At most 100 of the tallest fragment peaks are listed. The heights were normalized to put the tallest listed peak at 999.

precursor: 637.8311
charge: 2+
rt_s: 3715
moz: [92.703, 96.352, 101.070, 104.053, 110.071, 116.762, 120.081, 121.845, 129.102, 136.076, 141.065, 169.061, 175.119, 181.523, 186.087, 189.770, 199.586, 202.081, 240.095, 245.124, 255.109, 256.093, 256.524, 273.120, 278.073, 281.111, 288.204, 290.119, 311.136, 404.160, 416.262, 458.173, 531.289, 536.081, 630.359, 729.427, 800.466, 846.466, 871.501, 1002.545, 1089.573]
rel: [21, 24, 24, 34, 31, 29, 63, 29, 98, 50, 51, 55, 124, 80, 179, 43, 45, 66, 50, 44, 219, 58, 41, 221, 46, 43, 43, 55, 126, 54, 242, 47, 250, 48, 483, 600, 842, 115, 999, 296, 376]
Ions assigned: 175.119 y1, 288.204 y2, 416.262 y3, 531.289 y4, 630.359 y5, 729.427 y6, 800.466 y7, 871.501 y8, 1002.545 y9, 1089.573 y10, 186.087 b2, 273.120 b3, 404.160 b4, 169.061 b2-NH3, 255.109 b3-H2O, 256.093 b3-NH3, 458.173 b5-NH3, 245.124 a3, 202.081 int NS, 290.119 int SMA, 101.070 imm. Q, 104.053 imm. M
Leading candidate: ANSMAAVVDQIR, 0.99
Precursor error: +2.2 ppm
Matched intensity: 84%
Cleavages seen: 10 of 11
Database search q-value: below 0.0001
Stretches of unproven order: A1-N2

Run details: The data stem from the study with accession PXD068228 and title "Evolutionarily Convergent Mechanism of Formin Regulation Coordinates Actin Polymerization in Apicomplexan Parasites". Origin (species): Toxoplasma gondii ME49. Experimental condition: strain: ME49; extract: in-gel tryptic digest. For digestion, trypsin was used. Mass spectrometer: Orbitrap Eclipse.